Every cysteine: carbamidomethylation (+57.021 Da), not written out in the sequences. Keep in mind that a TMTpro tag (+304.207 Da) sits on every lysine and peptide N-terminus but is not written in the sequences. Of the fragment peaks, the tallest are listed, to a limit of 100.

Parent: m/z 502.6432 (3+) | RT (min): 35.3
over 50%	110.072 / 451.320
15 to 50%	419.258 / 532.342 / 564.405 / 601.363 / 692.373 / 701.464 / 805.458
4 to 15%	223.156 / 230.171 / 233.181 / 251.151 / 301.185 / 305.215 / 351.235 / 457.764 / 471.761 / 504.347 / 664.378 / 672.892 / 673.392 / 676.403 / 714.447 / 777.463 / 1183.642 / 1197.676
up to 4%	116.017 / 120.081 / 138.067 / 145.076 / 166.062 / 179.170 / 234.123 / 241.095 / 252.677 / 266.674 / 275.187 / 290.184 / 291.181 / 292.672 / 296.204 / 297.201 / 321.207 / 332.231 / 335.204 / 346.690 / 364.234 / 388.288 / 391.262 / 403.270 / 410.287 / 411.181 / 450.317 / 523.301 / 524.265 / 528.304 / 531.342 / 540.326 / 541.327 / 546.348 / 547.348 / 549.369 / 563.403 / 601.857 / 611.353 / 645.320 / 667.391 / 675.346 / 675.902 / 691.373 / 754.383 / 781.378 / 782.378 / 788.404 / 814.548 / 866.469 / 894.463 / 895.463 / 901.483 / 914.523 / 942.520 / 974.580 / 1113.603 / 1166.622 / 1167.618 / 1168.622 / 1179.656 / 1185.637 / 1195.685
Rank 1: NLCLHLK [near certain, 99%]
PTMs: only the fixed ones
Elemental formula: C55[13C]14H118N14[15N]4O16S
Precursor error: +2.2 ppm
Matched intensity: 73%
Source protein: Superkiller complex protein 3 (SKIC3, Q6PGP7)
Position in protein: 350-356
Species: Homo sapiens
Measured neutral mass: 1504.908 Da
Stretches of unproven order: none
Fragment ions: 110.072 -> H immonium, 223.156 -> int(LH-CO), 251.151 -> int(LH), 305.215 -> intact tag, 351.235 -> y3++, 364.234 -> int(LHL), 391.262 -> a1+, 411.181 -> int(CLH), 419.258 -> b1+, 451.320 -> y1+, 471.761 -> b5++, 504.347 -> a2+, 524.265 -> int(LCLH), 528.304 -> b6++, 532.342 -> b2+, 564.405 -> y2+, 664.378 -> a3+, 675.346 -> b3-NH3+, 692.373 -> b3+, 701.464 -> y3+, 777.463 -> a4+, 805.458 -> b4+, 814.548 -> y4+, 914.523 -> a5+, 942.520 -> b5+, 974.580 -> y5+

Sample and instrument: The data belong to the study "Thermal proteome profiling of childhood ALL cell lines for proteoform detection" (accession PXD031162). The biological material was derived from Homo sapiens. The sample: material: cells; health: childhood B cell precursor acute lymphoblastic leukemia; extract: soluble protein after heat treatment; fraction: 57. For digestion, trypsin was used. Acquired on Q Exactive HF with HCD.